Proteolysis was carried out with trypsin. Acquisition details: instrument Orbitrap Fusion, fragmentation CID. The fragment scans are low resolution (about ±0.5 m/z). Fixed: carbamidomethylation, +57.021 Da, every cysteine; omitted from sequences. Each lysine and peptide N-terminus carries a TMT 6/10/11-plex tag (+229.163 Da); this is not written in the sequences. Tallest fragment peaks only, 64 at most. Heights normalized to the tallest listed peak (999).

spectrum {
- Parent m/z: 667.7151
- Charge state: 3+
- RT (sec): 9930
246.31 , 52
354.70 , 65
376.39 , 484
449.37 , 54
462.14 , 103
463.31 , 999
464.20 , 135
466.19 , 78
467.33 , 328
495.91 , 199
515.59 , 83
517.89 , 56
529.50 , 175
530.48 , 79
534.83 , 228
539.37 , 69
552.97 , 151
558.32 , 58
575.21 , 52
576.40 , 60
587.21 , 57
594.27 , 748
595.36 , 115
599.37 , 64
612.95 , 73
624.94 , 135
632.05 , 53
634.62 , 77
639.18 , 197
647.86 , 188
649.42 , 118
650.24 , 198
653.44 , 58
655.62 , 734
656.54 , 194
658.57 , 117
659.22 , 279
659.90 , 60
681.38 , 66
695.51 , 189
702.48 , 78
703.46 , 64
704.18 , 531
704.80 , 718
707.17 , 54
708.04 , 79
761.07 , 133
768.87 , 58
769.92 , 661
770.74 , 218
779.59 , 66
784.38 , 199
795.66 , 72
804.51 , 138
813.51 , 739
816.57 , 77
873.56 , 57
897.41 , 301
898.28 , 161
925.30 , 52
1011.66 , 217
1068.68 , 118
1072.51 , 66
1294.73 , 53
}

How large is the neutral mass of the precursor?
By the relation M = (m/z − 1.00728) × 3, M is 2000.123 Da.

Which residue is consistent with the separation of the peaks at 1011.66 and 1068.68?
The peaks are 57.02 apart, matching glycine (G) with residue mass 57.02.

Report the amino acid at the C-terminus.
K, lysine.

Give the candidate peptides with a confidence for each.
FFFLINGPEIMSK
ID confidence: confident, 99%

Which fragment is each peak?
[(376.39, "y1"), (463.31, "y2"), (464.20, "y2 isotope"), (467.33, "y6^2"), (495.91, "y7^2"), (534.83, "b7^2"), (552.97, "y8^2"), (576.40, "y3-H2O"), (594.27, "y3"), (595.36, "y3 isotope"), (647.86, "b9^2"), (653.44, "b3-H2O"), (695.51, "b10-H2O^2"), (704.80, "b10^2"), (761.07, "b11-H2O^2"), (769.92, "b11^2"), (784.38, "b4"), (897.41, "b5"), (898.28, "b5 isotope"), (1011.66, "b6"), (1068.68, "b7"), (1294.73, "b9")]

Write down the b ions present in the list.
b4, b5, b6, b7, b9, b10 and b11.

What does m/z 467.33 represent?
m/z 467.33 corresponds to y6^2, i.e. the last 6 residues (PEIMSK), charge 2+.

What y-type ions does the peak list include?
y1, y2, y3, y6, y7 and y8.